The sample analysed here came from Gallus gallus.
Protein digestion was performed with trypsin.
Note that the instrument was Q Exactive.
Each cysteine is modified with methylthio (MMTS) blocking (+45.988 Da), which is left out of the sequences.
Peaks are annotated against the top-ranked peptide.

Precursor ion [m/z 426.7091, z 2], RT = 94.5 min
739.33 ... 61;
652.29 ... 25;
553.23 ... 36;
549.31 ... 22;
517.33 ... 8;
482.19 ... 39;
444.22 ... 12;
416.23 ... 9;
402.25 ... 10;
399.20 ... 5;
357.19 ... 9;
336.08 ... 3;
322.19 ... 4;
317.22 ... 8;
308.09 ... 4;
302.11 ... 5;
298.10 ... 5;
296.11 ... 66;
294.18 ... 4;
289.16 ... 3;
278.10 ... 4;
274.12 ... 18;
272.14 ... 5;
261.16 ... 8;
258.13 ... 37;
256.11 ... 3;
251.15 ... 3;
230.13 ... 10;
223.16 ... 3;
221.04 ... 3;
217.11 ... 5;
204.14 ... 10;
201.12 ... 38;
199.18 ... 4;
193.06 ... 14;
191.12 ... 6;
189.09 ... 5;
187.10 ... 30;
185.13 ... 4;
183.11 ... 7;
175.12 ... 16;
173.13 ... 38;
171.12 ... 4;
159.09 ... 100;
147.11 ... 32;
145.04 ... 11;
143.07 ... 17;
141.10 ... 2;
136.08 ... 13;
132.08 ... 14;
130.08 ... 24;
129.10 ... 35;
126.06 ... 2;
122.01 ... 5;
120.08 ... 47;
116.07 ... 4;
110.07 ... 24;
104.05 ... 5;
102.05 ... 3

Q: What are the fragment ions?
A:
  147.11 y1 +K
  296.11 y2 +C
  482.19 y3 +W
  553.23 y4 +A
  652.29 y5 +V
  739.33 y6 +S
  201.12 b2 +IS
  278.10 y2-18
  183.11 b2-18
  173.13 a2
  357.19 int. VAW
  444.22 int. SVAW

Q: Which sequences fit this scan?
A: ISVAWCK (99%)

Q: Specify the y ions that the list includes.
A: y1, y2, y3, y4, y5 and y6.

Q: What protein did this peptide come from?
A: DNA topoisomerase I (P79994), residues 729 to 735; it is shared, with other genes numbering 1.

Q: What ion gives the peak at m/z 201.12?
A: m/z 201.12 = b2; the first 2 residues (IS), charge 1+.

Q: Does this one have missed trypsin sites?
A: No missed cleavages.